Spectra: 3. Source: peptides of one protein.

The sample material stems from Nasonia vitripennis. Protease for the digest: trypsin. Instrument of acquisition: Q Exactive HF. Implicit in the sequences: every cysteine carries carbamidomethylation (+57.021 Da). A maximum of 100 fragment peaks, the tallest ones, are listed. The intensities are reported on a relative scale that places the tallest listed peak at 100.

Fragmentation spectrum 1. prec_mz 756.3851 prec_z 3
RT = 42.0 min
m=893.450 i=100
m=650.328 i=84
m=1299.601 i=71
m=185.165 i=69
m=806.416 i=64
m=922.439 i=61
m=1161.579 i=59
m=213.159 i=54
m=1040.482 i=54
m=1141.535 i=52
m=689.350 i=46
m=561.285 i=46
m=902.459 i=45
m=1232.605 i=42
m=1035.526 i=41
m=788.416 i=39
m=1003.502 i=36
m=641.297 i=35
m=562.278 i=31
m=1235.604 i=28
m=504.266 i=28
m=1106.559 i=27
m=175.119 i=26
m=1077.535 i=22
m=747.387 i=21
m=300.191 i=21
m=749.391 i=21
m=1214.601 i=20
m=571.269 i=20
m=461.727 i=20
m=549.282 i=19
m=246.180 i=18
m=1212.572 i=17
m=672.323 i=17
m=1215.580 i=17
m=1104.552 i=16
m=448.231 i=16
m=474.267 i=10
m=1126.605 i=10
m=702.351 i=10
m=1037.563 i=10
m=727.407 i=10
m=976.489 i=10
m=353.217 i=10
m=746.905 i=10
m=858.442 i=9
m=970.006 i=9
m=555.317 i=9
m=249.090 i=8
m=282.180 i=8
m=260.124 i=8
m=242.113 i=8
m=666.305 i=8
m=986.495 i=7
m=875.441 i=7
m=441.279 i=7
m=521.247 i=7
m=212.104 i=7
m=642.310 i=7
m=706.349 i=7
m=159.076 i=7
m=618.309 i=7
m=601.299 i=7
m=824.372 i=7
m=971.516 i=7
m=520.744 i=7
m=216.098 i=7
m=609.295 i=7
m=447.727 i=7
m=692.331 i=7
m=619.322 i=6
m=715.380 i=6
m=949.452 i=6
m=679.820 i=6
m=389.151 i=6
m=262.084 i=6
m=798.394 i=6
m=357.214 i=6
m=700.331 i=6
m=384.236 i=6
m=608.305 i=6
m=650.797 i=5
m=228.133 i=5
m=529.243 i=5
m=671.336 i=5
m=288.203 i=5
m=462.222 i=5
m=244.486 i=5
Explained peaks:
- b9, 922.44
- y11, 1161.58
- y6, 689.35
- y5, 561.29
- y8, 902.46
- y12, 1232.61
- b10, 1035.53
- y7, 788.42
- y9, 1003.50
- y4, 504.27
- b11, 1106.56
- y12-H2O, 1214.60
- b9(2+), 461.73
- y2, 246.18
- y6-NH3, 672.32
- y12-NH3, 1215.58
- y10, 1104.55
- b7, 702.35
- b4-NH3, 353.22
- b9-CH4SO, 858.44
- b6, 555.32
- int. GTT, 260.12
- int. GTT-H2O, 242.11
- y9-NH3, 986.50
- b5, 441.28
- y18(2+), 949.45
- y3-H2O, 357.21
- y12-NH3(2+), 608.31
- y6-H2O, 671.34
Candidate: KAGIANM(ox)YGIAGTTNVQGEEVK
Assignment confidence: 99%
Likely interfering peptide: LVSATM(ox)SGVTTCLR, charge 2, m/z 756.38; its peaks: y1 175.12, b2 213.16, y2 288.20, b3 300.19, y3 448.23, y4 549.28, y5 650.33, y6 749.39, y7 806.42, y8 893.45, y9 1040.48, y10 1141.54, y11 1212.57, y12 1299.60

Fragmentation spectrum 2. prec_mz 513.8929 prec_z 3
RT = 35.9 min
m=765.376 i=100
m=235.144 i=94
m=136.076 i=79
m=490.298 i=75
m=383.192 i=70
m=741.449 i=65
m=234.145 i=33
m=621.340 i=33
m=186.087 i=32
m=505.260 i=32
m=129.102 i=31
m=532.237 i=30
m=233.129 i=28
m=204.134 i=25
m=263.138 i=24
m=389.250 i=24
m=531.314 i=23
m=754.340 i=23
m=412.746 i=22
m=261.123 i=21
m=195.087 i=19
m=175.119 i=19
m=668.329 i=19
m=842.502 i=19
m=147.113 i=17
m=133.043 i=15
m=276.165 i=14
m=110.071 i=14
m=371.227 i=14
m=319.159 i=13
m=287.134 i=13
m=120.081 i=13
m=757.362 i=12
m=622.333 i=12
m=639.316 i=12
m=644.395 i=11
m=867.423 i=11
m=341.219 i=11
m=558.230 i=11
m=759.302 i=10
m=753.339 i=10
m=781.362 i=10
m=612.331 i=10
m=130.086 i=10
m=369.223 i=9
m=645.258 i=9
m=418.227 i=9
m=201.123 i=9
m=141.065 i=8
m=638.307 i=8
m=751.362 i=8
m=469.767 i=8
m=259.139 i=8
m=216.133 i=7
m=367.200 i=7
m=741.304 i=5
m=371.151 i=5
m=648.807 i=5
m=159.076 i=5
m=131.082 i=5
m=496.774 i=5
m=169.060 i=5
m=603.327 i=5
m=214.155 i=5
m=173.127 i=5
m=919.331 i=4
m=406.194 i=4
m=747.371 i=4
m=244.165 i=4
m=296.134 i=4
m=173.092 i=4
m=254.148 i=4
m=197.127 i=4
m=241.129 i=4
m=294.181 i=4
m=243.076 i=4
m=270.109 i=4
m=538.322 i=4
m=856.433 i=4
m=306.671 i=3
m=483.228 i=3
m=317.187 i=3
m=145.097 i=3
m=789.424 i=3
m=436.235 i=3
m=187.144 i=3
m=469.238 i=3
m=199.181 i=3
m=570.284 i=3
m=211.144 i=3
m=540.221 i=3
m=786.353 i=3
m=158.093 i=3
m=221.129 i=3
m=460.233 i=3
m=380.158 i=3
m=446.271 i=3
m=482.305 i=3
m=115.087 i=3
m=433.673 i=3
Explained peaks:
- y4, 490.30
- y5, 621.34
- y3, 389.25
- b2, 195.09
- y1, 175.12
- immonium C(cam), 133.04
- y2, 276.17
- immonium H, 110.07
- immonium F, 120.08
- b5, 558.23
- b7, 759.30
- y6, 781.36
- b6, 645.26
- y2-NH3, 259.14
- b7-H2O, 741.30
- b7-H2O(2+), 371.15
- y5-H2O, 603.33
- b8, 919.33
- b3, 296.13
- b5-H2O, 540.22
- y1-NH3, 158.09
- b7(2+), 380.16
Candidate: GHTFDSNCMTLTR
Assignment confidence: 99%
Likely interfering peptide: ANTPILVDGK, charge 2, m/z 514.29; its peaks: y1 147.11, b2 186.09, y2 204.13, b3 287.13, y3 319.16, y4 418.23, y5 531.31, y6 644.40, y7 741.45, y8 842.50

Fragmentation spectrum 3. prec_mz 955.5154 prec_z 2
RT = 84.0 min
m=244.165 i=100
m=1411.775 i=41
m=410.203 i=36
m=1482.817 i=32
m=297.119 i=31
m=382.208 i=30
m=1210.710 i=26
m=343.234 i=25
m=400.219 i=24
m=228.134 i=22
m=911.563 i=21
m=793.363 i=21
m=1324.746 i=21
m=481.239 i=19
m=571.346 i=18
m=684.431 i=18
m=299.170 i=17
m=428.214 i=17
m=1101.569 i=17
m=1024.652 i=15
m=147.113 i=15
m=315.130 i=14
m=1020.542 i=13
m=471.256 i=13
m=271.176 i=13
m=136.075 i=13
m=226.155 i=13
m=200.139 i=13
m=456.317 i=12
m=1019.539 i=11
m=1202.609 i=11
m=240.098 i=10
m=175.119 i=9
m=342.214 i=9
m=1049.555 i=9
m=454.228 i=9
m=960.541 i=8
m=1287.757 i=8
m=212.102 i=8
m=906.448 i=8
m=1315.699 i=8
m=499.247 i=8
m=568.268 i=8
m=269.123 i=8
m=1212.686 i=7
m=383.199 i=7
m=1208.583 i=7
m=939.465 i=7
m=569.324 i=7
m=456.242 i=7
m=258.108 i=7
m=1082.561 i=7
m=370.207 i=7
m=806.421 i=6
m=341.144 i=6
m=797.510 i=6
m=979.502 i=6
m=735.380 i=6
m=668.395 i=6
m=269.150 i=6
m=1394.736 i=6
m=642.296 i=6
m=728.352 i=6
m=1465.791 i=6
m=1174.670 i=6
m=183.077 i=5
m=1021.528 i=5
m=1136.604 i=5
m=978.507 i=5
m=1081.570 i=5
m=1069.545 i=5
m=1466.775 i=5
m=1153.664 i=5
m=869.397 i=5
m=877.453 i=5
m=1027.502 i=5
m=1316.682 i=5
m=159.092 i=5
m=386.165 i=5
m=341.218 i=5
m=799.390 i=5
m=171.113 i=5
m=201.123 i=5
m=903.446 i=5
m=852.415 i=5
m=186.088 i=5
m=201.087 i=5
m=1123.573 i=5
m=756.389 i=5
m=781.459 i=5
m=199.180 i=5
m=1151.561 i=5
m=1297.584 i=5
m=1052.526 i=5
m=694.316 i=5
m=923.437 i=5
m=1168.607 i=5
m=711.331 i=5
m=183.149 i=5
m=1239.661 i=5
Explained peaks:
- y2, 244.17
- y13, 1411.78
- b5-H2O, 410.20
- y14, 1482.82
- b4-H2O, 297.12
- y11, 1210.71
- y3, 343.23
- a5, 400.22
- int. IN, 228.13
- y8, 911.56
- y12, 1324.75
- b6-H2O, 481.24
- y5, 571.35
- y6, 684.43
- int. AGGL, 299.17
- b5, 428.21
- y9, 1024.65
- y1, 147.11
- b4, 315.13
- a6, 471.26
- y2-H2O, 226.16
- int. IN-CO, 200.14
- y4, 456.32
- b3-H2O, 240.10
- b6, 499.25
- b7-H2O, 568.27
- b13-H2O, 1208.58
- int. NILD, 456.24
- b3, 258.11
- y7, 797.51
- y13-NH3, 1394.74
- y14-NH3, 1465.79
- b2-H2O, 183.08
- int. INI, 341.22
- int. GL, 171.11
- int. AGG, 186.09
- b2, 201.09
Candidate: EAGGLASNGEINILDIVPK
Assignment confidence: 99%

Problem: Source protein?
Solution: Fructose-1,6-bisphosphatase isozyme 2 (100114529, A0A7M7IPB6).

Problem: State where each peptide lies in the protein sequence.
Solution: GHTFDSNCMTLTR (5-17), KAGIANMYGIAGTTNVQGEEVK (53-74), EAGGLASNGEINILDIVPK (293-311).

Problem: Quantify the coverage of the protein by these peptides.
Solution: A total of 54 of 338 residues (16%).